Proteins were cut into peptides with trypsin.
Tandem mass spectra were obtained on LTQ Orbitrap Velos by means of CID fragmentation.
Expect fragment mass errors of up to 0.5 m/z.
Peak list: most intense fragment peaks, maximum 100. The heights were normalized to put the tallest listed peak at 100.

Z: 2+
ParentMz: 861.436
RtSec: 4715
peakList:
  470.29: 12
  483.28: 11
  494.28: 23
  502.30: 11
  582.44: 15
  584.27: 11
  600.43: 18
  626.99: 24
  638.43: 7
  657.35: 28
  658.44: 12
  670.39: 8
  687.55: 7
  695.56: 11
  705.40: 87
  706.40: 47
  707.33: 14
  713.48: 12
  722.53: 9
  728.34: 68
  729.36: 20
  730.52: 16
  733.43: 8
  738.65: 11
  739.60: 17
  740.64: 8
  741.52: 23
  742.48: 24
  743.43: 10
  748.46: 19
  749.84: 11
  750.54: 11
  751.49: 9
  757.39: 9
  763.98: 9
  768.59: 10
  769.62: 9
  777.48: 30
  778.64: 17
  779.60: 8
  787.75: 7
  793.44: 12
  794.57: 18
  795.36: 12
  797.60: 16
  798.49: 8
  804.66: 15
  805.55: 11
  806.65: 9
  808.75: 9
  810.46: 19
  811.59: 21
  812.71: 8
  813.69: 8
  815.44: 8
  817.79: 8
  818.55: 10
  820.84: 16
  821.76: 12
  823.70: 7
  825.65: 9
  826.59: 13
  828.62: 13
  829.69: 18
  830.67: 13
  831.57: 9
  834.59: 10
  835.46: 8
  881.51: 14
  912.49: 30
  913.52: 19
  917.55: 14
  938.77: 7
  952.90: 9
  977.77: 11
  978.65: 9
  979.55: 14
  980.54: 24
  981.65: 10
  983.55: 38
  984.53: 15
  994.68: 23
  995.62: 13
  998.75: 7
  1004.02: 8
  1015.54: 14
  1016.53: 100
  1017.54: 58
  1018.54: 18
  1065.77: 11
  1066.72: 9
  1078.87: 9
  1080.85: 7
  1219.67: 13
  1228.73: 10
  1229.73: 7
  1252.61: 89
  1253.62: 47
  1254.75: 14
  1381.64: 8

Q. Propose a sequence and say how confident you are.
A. IINEPTAAAIAYGM[Oxidation]DR
Estimated confidence: 0.99
Runners-up: nothing close

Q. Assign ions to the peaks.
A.
b4	470.29
y4	494.28
y12^2+	626.99
y5	657.35
y5 isotope	658.44
b7-NH3	722.53
y6	728.34
y6 isotope	729.36
b7 or y14-H2O^2+	739.60
y14^2+	748.46
b8-NH3	793.44
b8	810.46
b9	881.51
y8	912.49
y8 isotope	913.52
y9	983.55
y9 isotope	984.53
b10	994.68
b10 isotope	995.62
b12	1228.73
b12 isotope	1229.73
y12	1252.61
y12 isotope	1253.62
y13	1381.64

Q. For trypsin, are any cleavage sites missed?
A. There are none.

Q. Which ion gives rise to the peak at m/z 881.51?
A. m/z: 881.51 | Ion: b9 | Description: the first 9 residues (IINEPTAAA), charge 1+